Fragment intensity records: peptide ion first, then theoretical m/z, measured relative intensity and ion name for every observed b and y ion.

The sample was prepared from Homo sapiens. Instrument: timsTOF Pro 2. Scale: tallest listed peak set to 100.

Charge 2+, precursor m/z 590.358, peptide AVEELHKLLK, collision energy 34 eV
260.197 35 y2
373.281 15 y3
429.198 14 b4
501.376 75 y4
542.282 14 b5
638.435 61 y5
679.341 14 b6
751.519 15 y6
807.436 35 b7
880.561 100 y7
920.520 41 b8
1009.604 28 y8

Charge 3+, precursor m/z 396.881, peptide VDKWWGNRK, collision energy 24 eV
417.257 70 y3
423.722 69 y6++
474.278 100 y4
487.770 36 y7++
545.283 34 y8++
660.358 64 y5
846.437 63 y6

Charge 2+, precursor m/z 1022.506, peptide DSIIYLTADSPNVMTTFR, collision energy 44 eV
316.150 63 b3
322.187 42 y2
423.235 49 y3
429.234 37 b4
524.283 36 y4
592.298 53 b5
655.323 100 y5
705.382 49 b6
754.392 14 y6
806.429 46 b7
868.435 54 y7
877.467 10 b8
965.487 50 y8
992.494 73 b9
1052.519 53 y9
1079.526 11 b10
1167.546 72 y10
1238.583 12 y11
1339.631 61 y12
1389.690 24 b13
1452.715 45 y13
1615.778 44 y14

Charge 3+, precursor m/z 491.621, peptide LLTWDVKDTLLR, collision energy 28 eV
373.232 100 y6++
480.280 72 y8++
502.335 45 y4
573.319 81 y9++
617.362 21 y5
745.457 89 y6
844.525 23 y7
959.552 55 y8

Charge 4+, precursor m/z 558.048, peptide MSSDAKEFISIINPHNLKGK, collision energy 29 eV
204.134 40 y2
332.229 48 y3
397.238 63 y7++
445.313 100 y4
454.259 54 y8++
492.176 57 b5
559.356 57 y5
610.859 65 y11++
696.415 33 y6
740.935 56 y13++
749.313 46 b7
793.468 30 y7
896.382 54 b8
907.511 13 y8

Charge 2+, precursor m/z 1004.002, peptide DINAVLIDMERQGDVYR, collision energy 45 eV
414.198 40 b4
437.251 27 y3
513.267 52 b5
609.299 100 y5
626.351 57 b6
1570.753 13 b14

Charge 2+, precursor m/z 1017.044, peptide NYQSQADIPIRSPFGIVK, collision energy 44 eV
406.172 100 b3
493.204 67 b4
621.263 48 b5
807.327 80 b7
920.411 67 b8
1017.464 16 b9
1113.678 38 y10
1412.826 42 y13

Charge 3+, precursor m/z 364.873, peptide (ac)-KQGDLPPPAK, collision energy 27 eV
206.631 17 y4++
255.158 16 y5++
299.171 25 b2
315.203 45 y3
341.182 13 b6++
356.193 9 b3
412.255 100 y4
438.235 26 b8++
509.308 9 y5
584.304 17 b5
681.357 21 b6

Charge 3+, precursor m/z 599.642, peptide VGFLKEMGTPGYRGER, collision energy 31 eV
304.162 28 y2
304.166 71 b3
417.714 71 y7++
496.749 13 y9++
545.345 33 b5
562.269 44 y10++
626.791 100 y11++
690.838 80 y12++
747.380 38 y13++
747.382 28 b14++
834.422 15 y7
849.425 46 y15++
1123.531 57 y10